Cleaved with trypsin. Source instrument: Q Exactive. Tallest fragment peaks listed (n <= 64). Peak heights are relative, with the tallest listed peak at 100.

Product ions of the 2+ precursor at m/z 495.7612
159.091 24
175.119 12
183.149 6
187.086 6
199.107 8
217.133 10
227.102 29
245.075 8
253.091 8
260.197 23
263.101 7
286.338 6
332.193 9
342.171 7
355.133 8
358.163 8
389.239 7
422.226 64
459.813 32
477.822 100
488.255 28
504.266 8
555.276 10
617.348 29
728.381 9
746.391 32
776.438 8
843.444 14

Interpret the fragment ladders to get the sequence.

The neutral mass is 989.508 Da for the 2+ precursor at m/z 495.7612.

y series read C-terminus first; origin at water plus a proton (19.018):
y2 260.197: +241.179 = a gap consistent with K + L/I
y3 389.239: +129.042 = E
y4 504.266: +115.027 = D
y5 617.348: +113.082 = L/I
y6 746.391: +129.043 = E
y7 843.444: +97.053 = P
Step from the final y ion to the whole peptide (MH+): 147.07 = F

Sequence with mass gaps: FPELDE<241.179>. Mass does not tell L from I, so L stands for either.

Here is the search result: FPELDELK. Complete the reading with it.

241.179 Da is LK, whose residues add up to 241.179.
The peptide's calculated mass is 989.507 Da.

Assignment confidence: very strong, 99%
Peak assignments:
217.133	a2
260.197	y2
358.163	internal ELD
389.239	y3
422.226	y7^2+
504.266	y4
617.348	y5
728.381	y6-H2O
746.391	y6
843.444	y7